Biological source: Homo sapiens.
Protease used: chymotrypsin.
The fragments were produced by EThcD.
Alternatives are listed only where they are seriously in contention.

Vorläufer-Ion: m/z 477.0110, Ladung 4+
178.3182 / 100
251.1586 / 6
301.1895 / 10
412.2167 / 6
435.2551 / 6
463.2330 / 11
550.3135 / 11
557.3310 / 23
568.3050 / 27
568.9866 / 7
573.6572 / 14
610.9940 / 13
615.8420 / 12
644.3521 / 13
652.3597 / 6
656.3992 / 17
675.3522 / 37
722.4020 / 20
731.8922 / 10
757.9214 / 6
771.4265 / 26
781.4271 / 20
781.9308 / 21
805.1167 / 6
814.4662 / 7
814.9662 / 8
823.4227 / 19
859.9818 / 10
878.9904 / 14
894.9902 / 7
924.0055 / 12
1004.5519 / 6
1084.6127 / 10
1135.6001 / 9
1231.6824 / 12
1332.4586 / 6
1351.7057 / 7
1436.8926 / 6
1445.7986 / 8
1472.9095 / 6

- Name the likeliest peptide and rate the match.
  TC[+57.0215]LARGFSPKDVLVRW
Confidence: 0.99
Could also be: none

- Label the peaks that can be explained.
  412.2167 c7(2+) | 463.2330 c4 | 550.3135 y9(2+) | 557.3310 z4 | 568.3050 c10(2+) | 615.8420 z10(2+) | 644.3521 z11(2+) | 652.3597 y11(2+) | 656.3992 z5 | 675.3522 c12(2+) | 722.4020 z12(2+) | 731.8922 c13(2+) | 757.9214 z13(2+) | 771.4265 z6 | 781.4271 c14(2+) | 781.9308 c14(2+) M+1 | 814.4662 z14(2+) | 814.9662 z14(2+) M+1 | 823.4227 c7 | 1084.6127 z9+H | 1135.6001 c10 | 1231.6824 z10+H

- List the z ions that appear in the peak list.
  z4, z5, z6, z10, z11, z12, z13 and z14.

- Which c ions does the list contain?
  c4, c7, c10, c12, c13 and c14.

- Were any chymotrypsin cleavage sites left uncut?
  The number of missed sites is 3: after L3, F7 and L13.